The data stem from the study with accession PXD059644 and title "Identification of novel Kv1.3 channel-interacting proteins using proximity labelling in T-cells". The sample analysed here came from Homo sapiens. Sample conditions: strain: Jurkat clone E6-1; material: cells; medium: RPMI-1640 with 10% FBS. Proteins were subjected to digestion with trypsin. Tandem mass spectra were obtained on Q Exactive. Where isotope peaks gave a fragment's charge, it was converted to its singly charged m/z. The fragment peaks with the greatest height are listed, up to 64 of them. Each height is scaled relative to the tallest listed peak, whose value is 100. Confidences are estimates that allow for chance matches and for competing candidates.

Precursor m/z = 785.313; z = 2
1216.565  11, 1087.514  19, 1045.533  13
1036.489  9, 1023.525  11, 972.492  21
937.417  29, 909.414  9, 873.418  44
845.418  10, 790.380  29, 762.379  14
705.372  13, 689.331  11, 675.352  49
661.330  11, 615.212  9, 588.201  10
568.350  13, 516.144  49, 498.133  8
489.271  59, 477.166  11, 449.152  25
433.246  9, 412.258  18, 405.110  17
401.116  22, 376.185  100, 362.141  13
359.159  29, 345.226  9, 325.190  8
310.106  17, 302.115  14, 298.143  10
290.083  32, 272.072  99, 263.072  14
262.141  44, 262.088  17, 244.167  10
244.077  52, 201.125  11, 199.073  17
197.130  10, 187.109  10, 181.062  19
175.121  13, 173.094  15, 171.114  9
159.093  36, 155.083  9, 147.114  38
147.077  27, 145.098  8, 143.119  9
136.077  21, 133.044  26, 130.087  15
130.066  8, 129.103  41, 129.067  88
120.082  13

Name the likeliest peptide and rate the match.
EC(cam)EDVM(ox)DWINDK
ID confidence: 99%

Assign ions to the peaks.
129.103 -> y1-H2O, 130.087 -> y1-NH3, 133.044 -> imm(C(cam)), 147.114 -> y1, 159.093 -> imm(W), 262.088 -> a2, 262.141 -> y2, 263.072 -> internal M(ox)D, 272.072 -> b2-H2O, 290.083 -> b2, 302.115 -> internal DW, 359.159 -> y3-NH3, 362.141 -> internal DVM(ox), 376.185 -> y3, 401.116 -> b3-H2O, 405.110 -> internal C(cam)ED, 449.152 -> internal M(ox)DW, 477.166 -> internal DVM(ox)D, 489.271 -> y4, 516.144 -> b4-H2O, 615.212 -> b5-H2O, 675.352 -> y5, 790.380 -> y6, 873.418 -> y7-CH4SO, 937.417 -> y7, 972.492 -> y8-CH4SO, 1036.489 -> y8, 1087.514 -> y9-CH4SO, 1216.565 -> y10-CH4SO

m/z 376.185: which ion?
The identity of the m/z 376.185 peak is y3: the last 3 residues (NDK), charge 1+.

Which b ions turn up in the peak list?
b2.

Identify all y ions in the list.
y1, y2, y3, y4, y5, y6, y7 and y8.